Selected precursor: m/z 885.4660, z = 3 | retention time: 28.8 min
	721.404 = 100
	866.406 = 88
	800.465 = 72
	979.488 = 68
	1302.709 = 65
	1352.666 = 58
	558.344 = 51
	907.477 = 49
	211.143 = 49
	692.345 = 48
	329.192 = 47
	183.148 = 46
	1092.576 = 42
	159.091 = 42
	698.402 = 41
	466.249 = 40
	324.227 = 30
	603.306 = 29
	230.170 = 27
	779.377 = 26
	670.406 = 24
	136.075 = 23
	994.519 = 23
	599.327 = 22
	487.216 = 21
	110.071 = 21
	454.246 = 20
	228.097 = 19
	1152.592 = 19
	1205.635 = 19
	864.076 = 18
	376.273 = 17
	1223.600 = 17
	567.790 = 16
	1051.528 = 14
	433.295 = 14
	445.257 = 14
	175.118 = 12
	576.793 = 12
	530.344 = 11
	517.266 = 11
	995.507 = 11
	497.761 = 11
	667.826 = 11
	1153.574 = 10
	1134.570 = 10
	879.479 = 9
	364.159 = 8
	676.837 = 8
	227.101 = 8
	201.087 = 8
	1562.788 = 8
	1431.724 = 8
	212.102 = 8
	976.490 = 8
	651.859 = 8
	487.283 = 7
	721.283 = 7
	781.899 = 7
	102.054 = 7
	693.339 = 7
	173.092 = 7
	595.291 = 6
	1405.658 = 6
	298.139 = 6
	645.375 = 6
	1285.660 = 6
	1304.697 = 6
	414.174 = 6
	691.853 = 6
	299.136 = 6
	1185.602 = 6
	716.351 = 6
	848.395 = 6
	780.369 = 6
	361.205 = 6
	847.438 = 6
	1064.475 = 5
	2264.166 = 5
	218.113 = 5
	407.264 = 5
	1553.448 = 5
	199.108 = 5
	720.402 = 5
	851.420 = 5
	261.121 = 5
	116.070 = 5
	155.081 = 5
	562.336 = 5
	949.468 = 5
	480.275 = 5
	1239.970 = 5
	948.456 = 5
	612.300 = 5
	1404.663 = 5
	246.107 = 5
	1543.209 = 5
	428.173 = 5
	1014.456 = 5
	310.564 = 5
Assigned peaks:
175.118 → y(1) +R
329.192 → y(3) +PG
466.249 → y(4) +H
595.291 → y(5) +E
692.345 → y(6) +P
779.377 → y(7) +S
866.406 → y(8) +S
979.488 → y(9) +L
1092.576 → y(10) +L
1302.709 → y(12) +PL
651.859 → y(12)++
445.257 → b(2) +[TMT6plex]-TN
558.344 → b(3) +L
721.404 → b(4) +Y
907.477 → b(5) +W
994.519 → b(6) +S
1051.528 → b(7) +G
1152.592 → b(8) +T
1352.666 → b(10) +AE
1562.788 → b(12) +PL
848.395 → y(8)-H2O
1153.574 → y(21)-H2O++
1134.570 → b(8)-H2O
530.344 → a(3)
155.081 → internal-PG
173.092 → internal-TA
183.148 → internal-PL-CO
199.108 → internal-EP-CO
201.087 → internal-AE
211.143 → internal-PL
227.101 → internal-EP
228.097 → internal-SGT-H2O
246.107 → internal-SGT
298.139 → internal-AEP
324.227 → internal-PLL
364.159 → internal-PEH
102.054 → imm. E
110.071 → imm. H
136.075 → imm. Y
159.091 → imm. W
230.170 → whole tag
Proposed peptide: [TMT6plex]-TNLYWSGTAEPLLLSSPEHPGR
Posterior probability: 99%
Chemical formula: C117[13C]4H185N30[15N]O36; Precursor mass error: +2.2 ppm; Share of listed intensity explained: 65%; Backbone bonds with an ion: 17 of 21; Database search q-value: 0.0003; Protein match: N-sulfoglucosamine sulfohydrolase (SGSH, A0A8V1AHD9); Residues whose order the peaks leave open: T1-N2, A9-E10, P11-L12, P20-G21

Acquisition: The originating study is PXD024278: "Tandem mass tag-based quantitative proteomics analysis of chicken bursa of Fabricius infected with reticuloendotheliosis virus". The sample was obtained from Gallus gallus. Sample conditions: strain: specific-pathogen-free chicken; material: bursa of Fabricius; fraction: 5. Proteolytic enzyme: trypsin. Spectra were acquired by HCD fragmentation; the instrument was Q Exactive Plus.